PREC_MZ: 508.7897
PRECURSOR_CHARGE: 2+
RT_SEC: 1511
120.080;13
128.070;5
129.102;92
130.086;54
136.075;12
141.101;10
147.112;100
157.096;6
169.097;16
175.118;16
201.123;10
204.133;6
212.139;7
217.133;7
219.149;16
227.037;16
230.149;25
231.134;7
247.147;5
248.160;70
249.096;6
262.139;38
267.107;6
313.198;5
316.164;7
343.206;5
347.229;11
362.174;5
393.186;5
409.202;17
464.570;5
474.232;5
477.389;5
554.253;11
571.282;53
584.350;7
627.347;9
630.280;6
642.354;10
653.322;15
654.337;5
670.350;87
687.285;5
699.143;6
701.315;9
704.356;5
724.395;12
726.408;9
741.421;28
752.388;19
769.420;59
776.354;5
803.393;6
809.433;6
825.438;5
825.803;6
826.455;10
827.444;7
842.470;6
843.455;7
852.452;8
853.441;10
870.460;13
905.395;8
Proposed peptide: [+43.0058]-LREEVVTK
Conf.: 0.90
Lower-ranked matches: none in contention
Modifications: carbamylation on the N-terminus | Chemical formula: C43H77N13O15 | Calculated monoisotopic mass: 1015.5662 Da | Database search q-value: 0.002 | From protein: Ras GTPase-activating-like protein IQGAP2 (IQGAP2, Q13576) | Position in protein: 807-814 | Protein's organism: Homo sapiens | Measured neutral mass: 1015.565 Da
Marked peaks: 129.102 a(1), 130.086 y(1)-NH3, 147.112 y(1), 157.096 b(1), 201.123 internal VT, 230.149 y(2)-H2O, 231.134 y(2)-NH3, 248.160 y(2), 313.198 b(2), 347.229 y(3), 554.253 b(4)-NH3, 571.282 b(4), 642.354 a(5), 653.322 b(5)-NH3, 670.350 b(5), 741.421 a(6), 752.388 b(6)-NH3, 769.420 b(6), 842.470 y(7)-H2O, 843.455 y(7)-NH3, 852.452 b(7)-H2O, 853.441 b(7)-NH3, 870.460 b(7)

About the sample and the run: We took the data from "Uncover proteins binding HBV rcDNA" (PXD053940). The material is from Homo sapiens. The sample: strain: HepG2-NTCP-K7; material: cell extract; time: 5 min; extract: streptavidin bead pull-down, urea elution. Proteins were cut into peptides with trypsin. The instrument was Orbitrap Exploris 480, and the fragmentation method was HCD.